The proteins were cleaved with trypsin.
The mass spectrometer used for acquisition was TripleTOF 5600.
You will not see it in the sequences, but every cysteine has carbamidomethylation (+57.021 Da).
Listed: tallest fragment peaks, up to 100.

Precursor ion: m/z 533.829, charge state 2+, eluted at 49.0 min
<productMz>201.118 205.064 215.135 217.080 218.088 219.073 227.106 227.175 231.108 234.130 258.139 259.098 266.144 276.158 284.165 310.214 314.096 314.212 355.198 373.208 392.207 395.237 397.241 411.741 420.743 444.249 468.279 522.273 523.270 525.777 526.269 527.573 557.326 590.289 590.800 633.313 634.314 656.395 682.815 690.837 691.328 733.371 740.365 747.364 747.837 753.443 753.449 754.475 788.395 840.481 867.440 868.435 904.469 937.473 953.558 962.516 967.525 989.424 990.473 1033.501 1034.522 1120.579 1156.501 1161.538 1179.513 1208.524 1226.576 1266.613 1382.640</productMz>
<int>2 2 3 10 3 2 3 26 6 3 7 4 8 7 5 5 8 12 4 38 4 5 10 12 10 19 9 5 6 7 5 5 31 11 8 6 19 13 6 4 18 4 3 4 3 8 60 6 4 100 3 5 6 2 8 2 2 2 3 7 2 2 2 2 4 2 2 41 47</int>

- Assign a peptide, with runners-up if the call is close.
  LLSPVLAPEK
Conf.: secure, 99%

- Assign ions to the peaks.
  276.16 -> y2; 373.21 -> y3; 444.25 -> y4; 557.33 -> y5; 656.40 -> y6; 753.45 -> y7; 840.48 -> y8; 420.74 -> y8^2; 953.56 -> y9; 227.18 -> b2; 314.21 -> b3; 355.20 -> y3-H2O; 411.74 -> y8-H2O^2; 468.28 -> y9-H2O^2; 310.21 -> int PVL; 397.24 -> int LSPV

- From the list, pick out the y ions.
  y2, y3, y4, y5, y6, y7, y8 and y9.

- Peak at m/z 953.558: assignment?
  The peak at m/z 953.558 is assigned to y9, which represents the last 9 residues (LSPVLAPEK), charge 1+.

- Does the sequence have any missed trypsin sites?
  No missed sites.